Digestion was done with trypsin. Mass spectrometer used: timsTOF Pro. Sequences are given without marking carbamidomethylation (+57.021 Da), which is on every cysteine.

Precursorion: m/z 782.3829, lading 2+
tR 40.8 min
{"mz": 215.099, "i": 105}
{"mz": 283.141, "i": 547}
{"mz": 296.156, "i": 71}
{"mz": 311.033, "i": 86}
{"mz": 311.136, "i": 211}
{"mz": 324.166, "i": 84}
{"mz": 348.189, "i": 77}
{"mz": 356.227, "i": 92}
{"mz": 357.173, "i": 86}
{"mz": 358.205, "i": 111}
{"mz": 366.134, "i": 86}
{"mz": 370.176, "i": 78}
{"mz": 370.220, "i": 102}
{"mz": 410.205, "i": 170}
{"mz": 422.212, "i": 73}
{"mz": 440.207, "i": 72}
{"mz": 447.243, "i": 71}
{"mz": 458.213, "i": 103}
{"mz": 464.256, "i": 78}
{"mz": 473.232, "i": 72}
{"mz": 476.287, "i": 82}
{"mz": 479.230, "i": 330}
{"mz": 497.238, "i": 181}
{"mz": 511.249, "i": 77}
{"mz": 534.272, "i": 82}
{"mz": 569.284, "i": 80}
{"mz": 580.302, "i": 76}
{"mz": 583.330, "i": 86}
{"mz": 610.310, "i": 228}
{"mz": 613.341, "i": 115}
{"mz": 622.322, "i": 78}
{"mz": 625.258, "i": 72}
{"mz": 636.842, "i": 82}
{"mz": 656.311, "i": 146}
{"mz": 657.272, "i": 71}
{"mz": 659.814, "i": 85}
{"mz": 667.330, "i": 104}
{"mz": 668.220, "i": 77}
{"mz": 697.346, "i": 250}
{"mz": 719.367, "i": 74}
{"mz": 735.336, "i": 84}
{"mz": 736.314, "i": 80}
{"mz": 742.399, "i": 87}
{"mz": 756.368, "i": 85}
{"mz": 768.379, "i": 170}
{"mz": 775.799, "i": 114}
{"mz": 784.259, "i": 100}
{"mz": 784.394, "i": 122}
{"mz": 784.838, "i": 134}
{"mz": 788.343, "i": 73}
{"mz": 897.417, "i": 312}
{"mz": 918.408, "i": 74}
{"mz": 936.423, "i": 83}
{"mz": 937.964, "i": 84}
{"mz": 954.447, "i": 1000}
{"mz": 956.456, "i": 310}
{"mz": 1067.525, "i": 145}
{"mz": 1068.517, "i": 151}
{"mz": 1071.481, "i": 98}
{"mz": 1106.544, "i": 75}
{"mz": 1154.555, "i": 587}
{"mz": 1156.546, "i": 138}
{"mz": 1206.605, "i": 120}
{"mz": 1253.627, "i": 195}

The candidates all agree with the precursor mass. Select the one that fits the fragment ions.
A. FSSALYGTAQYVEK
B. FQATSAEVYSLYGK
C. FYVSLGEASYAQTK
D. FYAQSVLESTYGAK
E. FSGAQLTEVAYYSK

Candidate C.

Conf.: near certain
Ion assignments: 954.447 b9; 1154.555 y11; 283.141 a2; 479.230 b4-18; 897.417 y8; 697.346 y6; 610.310 y5; 311.136 b2; 1253.627 y12; 497.238 b4; 410.205 b3; 768.379 y7; 1067.525 y10; 358.205 y3-18; 667.330 b6; 936.423 b9-18; 534.272 y10^2+; 440.207 y8-18^2+; 447.243 y4